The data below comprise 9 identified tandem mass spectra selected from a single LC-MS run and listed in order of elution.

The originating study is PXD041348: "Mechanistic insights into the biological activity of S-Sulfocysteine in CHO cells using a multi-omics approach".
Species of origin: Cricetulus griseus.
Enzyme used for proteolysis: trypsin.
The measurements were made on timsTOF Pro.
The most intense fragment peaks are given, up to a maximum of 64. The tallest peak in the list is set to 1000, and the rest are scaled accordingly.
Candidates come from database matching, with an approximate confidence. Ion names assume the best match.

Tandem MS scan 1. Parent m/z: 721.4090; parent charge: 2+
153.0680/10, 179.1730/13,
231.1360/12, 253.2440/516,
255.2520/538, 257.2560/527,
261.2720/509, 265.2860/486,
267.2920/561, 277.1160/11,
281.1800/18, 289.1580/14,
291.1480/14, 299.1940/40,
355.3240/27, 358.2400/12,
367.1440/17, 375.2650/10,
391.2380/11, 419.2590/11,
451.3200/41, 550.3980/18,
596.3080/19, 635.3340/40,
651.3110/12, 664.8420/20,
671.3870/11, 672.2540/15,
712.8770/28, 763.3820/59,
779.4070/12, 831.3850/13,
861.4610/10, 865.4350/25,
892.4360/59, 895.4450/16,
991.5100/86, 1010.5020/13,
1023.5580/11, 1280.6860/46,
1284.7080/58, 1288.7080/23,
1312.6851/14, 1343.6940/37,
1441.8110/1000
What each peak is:
419.2590 b1
451.3200 y1
550.3980 y2
635.3340 b3
763.3820 b4
892.4360 b5
991.5100 b6
1023.5580 y6
1441.8110 precursor
Possible peptides:
* (tmtpro)-NSEQEVK(tmtpro) (fairly confident)

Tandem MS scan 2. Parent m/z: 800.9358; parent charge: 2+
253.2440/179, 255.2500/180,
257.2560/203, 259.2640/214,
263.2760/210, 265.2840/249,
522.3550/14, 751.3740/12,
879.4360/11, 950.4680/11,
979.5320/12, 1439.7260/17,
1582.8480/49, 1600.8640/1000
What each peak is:
522.3550 y2
751.3740 b4
879.4360 b5
950.4680 b6
979.5320 y6
1600.8640 precursor
Possible peptides:
* (tmtpro)-TSEEQAEAK(tmtpro) (fairly confident)
From protein: Geranylgeranyl transferase type-2 subunit alpha (Rabggta, G3HDD1)
Species: Cricetulus griseus

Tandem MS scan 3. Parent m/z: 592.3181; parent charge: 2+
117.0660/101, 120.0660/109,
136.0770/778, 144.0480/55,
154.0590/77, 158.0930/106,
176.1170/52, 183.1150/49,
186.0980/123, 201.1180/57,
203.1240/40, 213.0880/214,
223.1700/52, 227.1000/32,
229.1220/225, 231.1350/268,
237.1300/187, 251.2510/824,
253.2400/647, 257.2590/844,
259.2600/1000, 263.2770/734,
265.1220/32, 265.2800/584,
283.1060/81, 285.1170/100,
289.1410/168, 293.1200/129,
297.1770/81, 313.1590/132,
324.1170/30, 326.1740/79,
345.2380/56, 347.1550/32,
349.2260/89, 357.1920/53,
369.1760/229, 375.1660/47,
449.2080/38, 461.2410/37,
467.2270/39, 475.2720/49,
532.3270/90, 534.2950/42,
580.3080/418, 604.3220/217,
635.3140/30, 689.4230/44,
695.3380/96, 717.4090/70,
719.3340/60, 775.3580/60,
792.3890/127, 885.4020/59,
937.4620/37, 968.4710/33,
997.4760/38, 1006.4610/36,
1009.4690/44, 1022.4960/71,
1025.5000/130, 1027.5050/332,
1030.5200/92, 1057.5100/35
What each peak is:
136.0770 immonium Y
158.0930 y1-NH3
449.2080 y3-H2O
467.2270 y3
580.3080 y4
604.3220 b3
695.3380 y5
717.4090 b4
775.3580 y6-NH3
792.3890 y6
Possible peptides:
* (tmtpro)-SPDLYER (fairly confident)

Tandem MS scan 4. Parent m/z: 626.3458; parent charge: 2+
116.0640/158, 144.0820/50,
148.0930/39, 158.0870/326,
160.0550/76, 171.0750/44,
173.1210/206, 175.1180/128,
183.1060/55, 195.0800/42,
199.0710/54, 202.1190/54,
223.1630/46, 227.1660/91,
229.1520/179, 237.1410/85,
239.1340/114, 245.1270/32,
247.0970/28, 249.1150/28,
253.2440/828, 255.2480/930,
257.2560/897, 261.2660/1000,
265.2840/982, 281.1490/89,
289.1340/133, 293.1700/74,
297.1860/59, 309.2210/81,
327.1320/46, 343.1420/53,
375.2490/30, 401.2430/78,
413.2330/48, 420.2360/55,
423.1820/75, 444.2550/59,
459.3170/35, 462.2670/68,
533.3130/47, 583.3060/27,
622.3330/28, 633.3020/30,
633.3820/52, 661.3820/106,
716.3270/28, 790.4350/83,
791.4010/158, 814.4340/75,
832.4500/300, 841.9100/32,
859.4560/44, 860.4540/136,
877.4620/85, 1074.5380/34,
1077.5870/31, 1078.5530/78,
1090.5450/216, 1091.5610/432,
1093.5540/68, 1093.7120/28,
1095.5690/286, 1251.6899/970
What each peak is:
175.1180 y1
245.1270 y2-NH3
420.2360 b1
444.2550 y4-H2O
462.2670 y4
633.3820 a3
661.3820 b3
790.4350 b4
814.4340 y7-H2O
832.4500 y7
859.4560 b5-H2O
877.4620 b5
1077.5870 b7
1251.6899 precursor
Possible peptides:
* (tmtpro)-DLQESISR (fairly confident)

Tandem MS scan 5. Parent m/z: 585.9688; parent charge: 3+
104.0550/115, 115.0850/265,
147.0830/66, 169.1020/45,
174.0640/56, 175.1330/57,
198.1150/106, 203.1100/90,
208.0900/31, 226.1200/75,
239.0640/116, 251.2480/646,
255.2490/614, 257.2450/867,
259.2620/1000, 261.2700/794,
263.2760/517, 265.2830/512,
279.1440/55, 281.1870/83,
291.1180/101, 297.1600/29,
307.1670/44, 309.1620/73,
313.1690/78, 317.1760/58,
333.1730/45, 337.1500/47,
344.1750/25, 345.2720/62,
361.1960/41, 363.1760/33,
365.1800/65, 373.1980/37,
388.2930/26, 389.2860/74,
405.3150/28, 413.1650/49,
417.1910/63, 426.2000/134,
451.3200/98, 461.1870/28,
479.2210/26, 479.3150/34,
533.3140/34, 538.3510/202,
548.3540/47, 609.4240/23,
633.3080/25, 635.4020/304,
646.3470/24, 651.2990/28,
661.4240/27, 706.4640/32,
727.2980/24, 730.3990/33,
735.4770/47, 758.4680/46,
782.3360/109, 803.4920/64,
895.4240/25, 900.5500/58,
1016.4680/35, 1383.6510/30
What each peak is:
104.0550 immonium M
451.3200 y1
538.3510 y2
635.4020 y3
727.2980 b6
803.4920 y5
900.5500 y6
Possible peptides:
* (ac)-MEQPQAEPPAPSK(tmtpro) (fairly confident)
From protein: Ubiquitin carboxyl-terminal hydrolase (Mindy1, A0A9J7F7Q8)
Species: Cricetulus griseus

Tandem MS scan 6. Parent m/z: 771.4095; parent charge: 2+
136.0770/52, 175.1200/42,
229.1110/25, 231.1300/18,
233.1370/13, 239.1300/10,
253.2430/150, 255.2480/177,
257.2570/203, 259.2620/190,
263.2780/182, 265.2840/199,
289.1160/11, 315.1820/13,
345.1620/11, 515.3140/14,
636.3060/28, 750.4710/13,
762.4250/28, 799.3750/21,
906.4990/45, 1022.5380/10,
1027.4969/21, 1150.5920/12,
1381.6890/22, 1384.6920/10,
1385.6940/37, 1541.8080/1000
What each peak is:
136.0770 immonium Y
175.1200 y1
636.3060 b3
799.3750 b4
906.4990 y7
1027.4969 b6
1150.5920 y9
1541.8080 precursor
Possible peptides:
* (tmtpro)-SEDYVELVQR (fairly confident)

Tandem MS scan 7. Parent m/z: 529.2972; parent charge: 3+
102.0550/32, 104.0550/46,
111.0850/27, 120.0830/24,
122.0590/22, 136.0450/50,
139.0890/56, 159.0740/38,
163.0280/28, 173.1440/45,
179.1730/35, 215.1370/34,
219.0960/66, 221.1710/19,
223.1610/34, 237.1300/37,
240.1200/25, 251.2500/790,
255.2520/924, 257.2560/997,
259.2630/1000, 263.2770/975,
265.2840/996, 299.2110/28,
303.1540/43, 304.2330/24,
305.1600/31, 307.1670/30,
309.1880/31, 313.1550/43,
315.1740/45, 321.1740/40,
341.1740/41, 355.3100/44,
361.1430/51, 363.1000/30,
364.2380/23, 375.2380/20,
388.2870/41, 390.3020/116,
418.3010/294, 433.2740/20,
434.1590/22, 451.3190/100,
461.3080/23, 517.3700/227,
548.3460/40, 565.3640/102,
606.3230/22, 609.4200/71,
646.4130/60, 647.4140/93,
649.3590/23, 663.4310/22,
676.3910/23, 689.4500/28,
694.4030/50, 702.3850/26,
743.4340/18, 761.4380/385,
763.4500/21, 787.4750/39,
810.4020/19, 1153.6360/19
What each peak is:
102.0550 immonium E
104.0550 immonium M
390.3020 a1
418.3010 b1
451.3190 y1
517.3700 b2
548.3460 y2-NH3
565.3640 y2
646.4130 b3
676.3910 y3-H2O
694.4030 y3
743.4340 b4-H2O
761.4380 b4
Possible peptides:
* (tmtpro)-LVEDMENK(tmtpro) (confident)

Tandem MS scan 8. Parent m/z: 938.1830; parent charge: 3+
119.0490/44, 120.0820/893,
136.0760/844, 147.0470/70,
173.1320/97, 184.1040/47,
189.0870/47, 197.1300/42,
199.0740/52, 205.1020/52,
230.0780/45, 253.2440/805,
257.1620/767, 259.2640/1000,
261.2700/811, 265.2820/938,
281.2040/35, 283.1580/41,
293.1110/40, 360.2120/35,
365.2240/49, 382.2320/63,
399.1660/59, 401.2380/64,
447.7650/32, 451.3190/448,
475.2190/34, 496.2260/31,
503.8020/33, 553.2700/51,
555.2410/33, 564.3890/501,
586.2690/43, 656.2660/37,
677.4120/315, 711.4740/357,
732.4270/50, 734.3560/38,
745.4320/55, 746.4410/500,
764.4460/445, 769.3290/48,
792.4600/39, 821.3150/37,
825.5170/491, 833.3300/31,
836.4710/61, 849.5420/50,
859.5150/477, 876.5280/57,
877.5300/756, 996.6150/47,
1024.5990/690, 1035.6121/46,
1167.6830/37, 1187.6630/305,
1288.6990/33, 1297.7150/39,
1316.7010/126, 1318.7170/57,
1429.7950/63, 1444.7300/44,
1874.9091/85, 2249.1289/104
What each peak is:
120.0820 immonium F
136.0760 immonium Y
230.0780 internal-ND
293.1110 internal-YE
451.3190 y1
677.4120 b4
711.4740 y3
746.4410 b5-H2O
764.4460 b5
825.5170 y4
859.5150 b6-H2O
877.5300 b6
1024.5990 b7
1035.6121 y6-H2O
1167.6830 y7
1187.6630 b8
1316.7010 b9
1429.7950 b10
1874.9091 b14
2249.1289 b17
Possible peptides:
* (tmtpro)-STAISLFYELSENDLNFIK(tmtpro) (confident)

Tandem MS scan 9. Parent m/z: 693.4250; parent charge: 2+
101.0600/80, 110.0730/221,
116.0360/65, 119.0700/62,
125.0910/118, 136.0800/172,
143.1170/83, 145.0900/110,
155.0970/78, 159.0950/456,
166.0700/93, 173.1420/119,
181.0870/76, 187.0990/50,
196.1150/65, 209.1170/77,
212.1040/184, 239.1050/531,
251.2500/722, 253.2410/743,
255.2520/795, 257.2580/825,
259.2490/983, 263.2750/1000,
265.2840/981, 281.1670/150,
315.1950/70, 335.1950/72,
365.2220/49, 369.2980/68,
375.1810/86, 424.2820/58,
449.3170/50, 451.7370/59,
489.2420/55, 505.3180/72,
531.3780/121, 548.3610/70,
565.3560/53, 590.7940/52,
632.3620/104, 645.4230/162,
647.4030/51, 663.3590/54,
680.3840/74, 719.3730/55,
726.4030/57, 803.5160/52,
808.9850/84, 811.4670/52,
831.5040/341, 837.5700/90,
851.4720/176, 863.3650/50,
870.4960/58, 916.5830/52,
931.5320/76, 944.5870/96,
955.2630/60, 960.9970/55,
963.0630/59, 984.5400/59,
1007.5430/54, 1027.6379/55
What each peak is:
531.3780 b2
645.4230 b3
831.5040 b4
944.5870 b5
Possible peptides:
* (tmtpro)-ILNWIVPNL (fairly confident)
From protein: Mitochondrial carnitine/acylcarnitine carrier protein (Slc25a20, G3IB81)
Species: Cricetulus griseus